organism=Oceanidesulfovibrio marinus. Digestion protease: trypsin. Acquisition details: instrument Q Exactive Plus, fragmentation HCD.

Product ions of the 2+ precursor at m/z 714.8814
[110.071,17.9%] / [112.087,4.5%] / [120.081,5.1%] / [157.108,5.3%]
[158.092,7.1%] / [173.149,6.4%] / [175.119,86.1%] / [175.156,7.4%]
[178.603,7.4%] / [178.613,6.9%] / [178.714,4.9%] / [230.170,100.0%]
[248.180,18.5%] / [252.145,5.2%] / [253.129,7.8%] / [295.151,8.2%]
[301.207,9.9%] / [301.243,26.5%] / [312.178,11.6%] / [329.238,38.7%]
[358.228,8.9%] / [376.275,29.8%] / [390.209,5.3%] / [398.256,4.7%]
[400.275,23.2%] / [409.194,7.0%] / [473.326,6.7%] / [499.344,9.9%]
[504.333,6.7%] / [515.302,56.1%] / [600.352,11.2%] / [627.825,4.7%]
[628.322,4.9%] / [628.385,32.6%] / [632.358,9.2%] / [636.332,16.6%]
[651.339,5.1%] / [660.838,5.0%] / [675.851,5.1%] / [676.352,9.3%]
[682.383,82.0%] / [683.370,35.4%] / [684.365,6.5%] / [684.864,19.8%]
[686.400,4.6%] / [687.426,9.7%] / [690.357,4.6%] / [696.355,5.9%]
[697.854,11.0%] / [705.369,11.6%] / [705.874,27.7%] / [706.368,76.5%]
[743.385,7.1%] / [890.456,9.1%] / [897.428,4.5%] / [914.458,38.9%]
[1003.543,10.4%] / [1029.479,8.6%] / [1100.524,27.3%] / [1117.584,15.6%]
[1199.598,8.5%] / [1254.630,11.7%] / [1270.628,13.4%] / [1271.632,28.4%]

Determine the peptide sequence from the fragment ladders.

The precursor has m/z 714.8814 and charge 2+, which gives a neutral mass of 1427.748 Da.

We read the y series from the C-terminus, starting from water plus a proton (19.018):
y1 175.119: +156.101 = R
y2 312.178: +137.059 = H
y ion 914.458: +602.280 = unidentified residues
y ion 1029.479: +115.021 = D
y ion 1100.524: +71.045 = A
How far from the last y ion to MH+? 328.23 = V with the terminal +229.16

b series | from N-terminus | start H+ (1.007):
b1 329.238: +328.231 = V with the terminal +229.16
b2 400.275: +71.037 = A
b3 515.302: +115.027 = D
b5 743.385: +228.083 = a mass that would fit M + P, or N + N
b6 890.456: +147.071 = F
b7 1003.543: +113.087 = L/I
b8 1117.584: +114.041 = N
b9 1254.630: +137.046 = H
Subtract the last b ion from the whole peptide (MH+, less water): 156.11 = R

Partial sequence: (+229.16)-VAD{228.083}FLNHR. Mass does not tell L from I, so L stands for either.

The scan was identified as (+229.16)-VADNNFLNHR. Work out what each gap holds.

- NN: calculated 228.086, observed 228.083
Whole peptide: calculated 1427.747 Da, measured 1427.748.

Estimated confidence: 0.99
What each peak is:
175.119 → y1 +R
312.178 → y2 +H
914.458 → y7
1029.479 → y8 +D
1100.524 → y9 +A
329.238 → b1 +(+229.16)-V
400.275 → b2 +A
515.302 → b3 +D
743.385 → b5 +NN
890.456 → b6 +F
1003.543 → b7 +L
1117.584 → b8 +N
1254.630 → b9 +H
627.825 → b9^2+
157.108 → y1-18
158.092 → y1-17
295.151 → y2-17
409.194 → y3-17
897.428 → y7-17
301.243 → a1
705.874 → precursor-18^2+
706.368 → precursor-17^2+
110.071 → immonium H
112.087 → immonium R-17
120.081 → immonium F
230.170 → cleaved tag
628.322 → b9^2+ M+1